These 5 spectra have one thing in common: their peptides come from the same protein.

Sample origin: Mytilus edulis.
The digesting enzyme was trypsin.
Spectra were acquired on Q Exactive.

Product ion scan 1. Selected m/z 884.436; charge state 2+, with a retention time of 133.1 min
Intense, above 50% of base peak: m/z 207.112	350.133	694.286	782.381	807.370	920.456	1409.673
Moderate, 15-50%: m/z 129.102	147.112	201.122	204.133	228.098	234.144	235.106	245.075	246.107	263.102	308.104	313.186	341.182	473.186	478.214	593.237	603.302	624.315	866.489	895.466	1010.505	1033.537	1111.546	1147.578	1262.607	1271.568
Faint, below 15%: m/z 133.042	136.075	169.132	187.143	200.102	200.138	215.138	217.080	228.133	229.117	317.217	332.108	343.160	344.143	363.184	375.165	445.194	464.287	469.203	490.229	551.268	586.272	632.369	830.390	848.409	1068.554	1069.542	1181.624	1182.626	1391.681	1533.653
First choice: SGTIFDNILITDDESK, probability 99%
Ions assigned:
  129.102 y1-H2O
  147.112 y1
  187.143 internal TI-CO
  200.138 internal NI-CO
  215.138 internal TI
  217.080 internal TD
  228.098 b3-H2O
  228.133 internal NI
  234.144 y2
  235.106 internal FD-CO
  245.075 internal DE
  246.107 b3
  263.102 internal FD
  332.108 internal TDD
  341.182 b4-H2O
  343.160 internal DNI
  363.184 y3
  445.194 internal ITDD
  478.214 y4
  490.229 internal IFDN
  593.237 y5
  694.286 y6
  807.370 y7
  848.409 b8
  920.456 y8
  1033.537 y9
  1147.578 y10
  1262.607 y11
  1409.673 y12

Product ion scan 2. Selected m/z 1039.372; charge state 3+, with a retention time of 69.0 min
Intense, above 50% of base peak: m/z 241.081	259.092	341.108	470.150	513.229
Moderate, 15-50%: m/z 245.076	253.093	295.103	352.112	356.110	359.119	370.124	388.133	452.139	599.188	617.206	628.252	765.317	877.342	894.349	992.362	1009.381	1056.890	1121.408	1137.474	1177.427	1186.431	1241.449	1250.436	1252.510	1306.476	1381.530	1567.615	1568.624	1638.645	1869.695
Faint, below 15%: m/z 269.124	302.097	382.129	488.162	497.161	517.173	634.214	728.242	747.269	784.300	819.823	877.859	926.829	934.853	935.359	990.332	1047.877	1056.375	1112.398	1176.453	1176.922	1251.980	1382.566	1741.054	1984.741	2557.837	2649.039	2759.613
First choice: EGGDEEEEEEDDDAGEEDKDEHDHDEL, probability 99%
Ions assigned:
  241.081 internal EE-H2O
  245.076 internal DE
  253.093 internal HD
  259.092 internal EE
  302.097 internal GDE
  341.108 b4-H2O
  359.119 b4
  370.124 internal EEE-H2O
  388.133 internal EEE
  470.150 b5-H2O
  488.162 b5
  497.161 internal DEHD
  513.229 y4
  517.173 internal EEEE
  599.188 b6-H2O
  617.206 b6
  628.252 y5
  728.242 b7-H2O
  765.317 y6
  784.300 y13++
  819.823 y14++
  877.342 y15++
  894.349 y7
  934.853 y16++
  935.359 y16++ isotope
  992.362 y17++
  1009.381 y8
  1047.877 y18-H2O++
  1056.890 y18++
  1112.398 y19-H2O++
  1121.408 y19++
  1137.474 y9
  1176.922 y20-H2O++
  1177.427 y20-NH3++
  1241.449 y21-H2O++
  1250.436 y21++
  1252.510 y10
  1306.476 y22-NH3++
  1381.530 y11
  1567.615 y13
  1568.624 y13 isotope
  1638.645 y14

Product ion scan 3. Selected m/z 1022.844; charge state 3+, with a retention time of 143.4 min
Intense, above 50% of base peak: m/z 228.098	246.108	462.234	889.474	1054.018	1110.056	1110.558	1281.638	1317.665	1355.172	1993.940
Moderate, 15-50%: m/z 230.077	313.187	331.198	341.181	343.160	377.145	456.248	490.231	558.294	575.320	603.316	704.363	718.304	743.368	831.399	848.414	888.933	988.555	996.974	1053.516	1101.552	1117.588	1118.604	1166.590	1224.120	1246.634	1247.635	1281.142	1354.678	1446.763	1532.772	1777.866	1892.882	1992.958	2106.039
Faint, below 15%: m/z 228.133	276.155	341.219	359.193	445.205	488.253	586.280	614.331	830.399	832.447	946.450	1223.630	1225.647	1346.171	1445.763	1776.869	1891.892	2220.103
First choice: SGTIFDNILITDDESKAEEVGKELWEK, probability 99%
Ions assigned:
  228.098 b3-H2O
  228.133 internal NI
  230.077 internal DN
  246.108 b3
  276.155 y2
  331.198 a4
  341.181 b4-H2O
  341.219 internal NIL
  343.160 internal DNI
  359.193 b4
  377.145 internal FDN
  445.205 y3-NH3
  456.248 internal DNIL
  462.234 y3
  488.253 b5-H2O
  490.231 internal IFDN
  558.294 y4-NH3
  575.320 y4
  704.363 y5
  718.304 b7-NH3
  830.399 b8-H2O
  831.399 b8-NH3
  832.447 y6
  848.414 b8
  888.933 y15++
  889.474 y7
  946.450 y16++
  988.555 y8
  996.974 y17++
  1053.516 y18++
  1054.018 y18++ isotope
  1101.552 y19-NH3++
  1110.056 y19++
  1110.558 y19++ isotope
  1117.588 y9
  1166.590 y20++
  1223.630 y21++
  1246.634 y10
  1247.635 y10 isotope
  1281.142 y22++
  1281.638 y22++ isotope
  1317.665 y11
  1346.171 y23-NH3++
  1354.678 y23++
  1355.172 y23++ isotope
  1445.763 y12
  1446.763 y12 isotope
  1532.772 y13
  1776.869 y15
  1777.866 y15 isotope
  1891.892 y16
  1892.882 y16 isotope
  1992.958 y17
  2106.039 y18

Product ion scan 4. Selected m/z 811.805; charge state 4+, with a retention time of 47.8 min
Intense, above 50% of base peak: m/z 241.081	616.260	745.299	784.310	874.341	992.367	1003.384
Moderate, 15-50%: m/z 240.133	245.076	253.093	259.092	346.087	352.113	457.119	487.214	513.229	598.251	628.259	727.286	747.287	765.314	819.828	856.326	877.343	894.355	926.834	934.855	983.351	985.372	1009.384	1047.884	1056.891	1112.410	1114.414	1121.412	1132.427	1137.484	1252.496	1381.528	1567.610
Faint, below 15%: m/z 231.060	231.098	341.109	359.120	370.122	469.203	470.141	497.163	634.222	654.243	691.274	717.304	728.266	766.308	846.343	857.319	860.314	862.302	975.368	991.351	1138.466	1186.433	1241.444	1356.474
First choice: KEGGDEEEEEEDDDAGEEDKDEHDHDEL, probability 99%
Ions assigned:
  231.060 internal DD
  231.098 internal EE-CO
  240.133 b2-H2O
  241.081 internal EE-H2O
  245.076 internal DE
  253.093 internal HD
  259.092 internal EE
  346.087 internal DDD
  359.120 internal EGGD
  469.203 b5-H2O
  487.214 b5
  497.163 internal DEHD
  513.229 y4
  598.251 b6-H2O
  616.260 b6
  628.259 y5
  691.274 y11++
  717.304 a7
  727.286 b7-H2O
  728.266 b7-NH3
  745.299 b7
  747.287 y12-NH3++
  765.314 y6
  784.310 y13++
  819.828 y14++
  846.343 a8
  856.326 b8-H2O
  857.319 b8-NH3
  874.341 b8
  877.343 y15++
  894.355 y7
  934.855 y16++
  985.372 b9-H2O
  992.367 y17++
  1003.384 b9
  1009.384 y8
  1047.884 y18-H2O++
  1056.891 y18++
  1112.410 y19-H2O++
  1114.414 b10-H2O
  1121.412 y19++
  1132.427 b10
  1137.484 y9
  1241.444 y21-H2O++
  1252.496 y10
  1567.610 y13

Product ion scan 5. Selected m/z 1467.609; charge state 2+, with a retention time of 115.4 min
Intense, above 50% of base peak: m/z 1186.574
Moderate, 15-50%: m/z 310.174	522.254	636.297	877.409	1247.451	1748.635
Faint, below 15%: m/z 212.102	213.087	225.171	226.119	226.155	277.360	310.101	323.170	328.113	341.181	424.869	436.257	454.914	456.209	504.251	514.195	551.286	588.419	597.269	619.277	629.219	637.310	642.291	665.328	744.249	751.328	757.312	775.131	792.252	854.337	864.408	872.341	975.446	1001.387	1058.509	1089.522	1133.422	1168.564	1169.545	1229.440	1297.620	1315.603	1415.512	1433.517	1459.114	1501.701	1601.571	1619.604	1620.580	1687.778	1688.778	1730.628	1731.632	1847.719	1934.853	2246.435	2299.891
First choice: KPDDWDDEMDGEWEPPQIDNPDYK, probability 99%
Ions assigned:
  212.102 internal NP
  213.087 internal PD
  226.119 internal PQ
  226.155 b2
  310.174 y2
  323.170 b3-H2O
  328.113 internal PDD
  341.181 b3
  436.257 internal PPQI
  456.209 b4
  514.195 internal PDDW
  522.254 y4
  551.286 internal PPQID
  619.277 y5-NH3
  629.219 internal PDDWD
  636.297 y5
  642.291 b5
  665.328 internal PPQIDN
  744.249 internal PDDWDD
  751.328 y6
  757.312 b6
  854.337 b7-H2O
  864.408 y7
  872.341 b7
  975.446 y8-NH3
  1001.387 b8
  1089.522 y9
  1168.564 y10-H2O
  1169.545 y10-NH3
  1186.574 y10
  1229.440 b10-H2O
  1247.451 b10
  1315.603 y11
  1415.512 b12-H2O
  1433.517 b12
  1501.701 y12
  1601.571 b13-H2O
  1619.604 b13
  1730.628 b14-H2O
  1748.635 b14

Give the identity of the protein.
Calreticulin (MEDL_18512, A0A8S3R7D4).

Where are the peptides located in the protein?
KPDDWDDEMDGEWEPPQIDNPDYK (249-272), SGTIFDNILITDDESK (323-338), SGTIFDNILITDDESKAEEVGKELWEK (323-349), KEGGDEEEEEEDDDAGEEDKDEHDHDEL (385-412), EGGDEEEEEEDDDAGEEDKDEHDHDEL (386-412).

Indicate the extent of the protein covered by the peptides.
79 of its 412 residues (19%).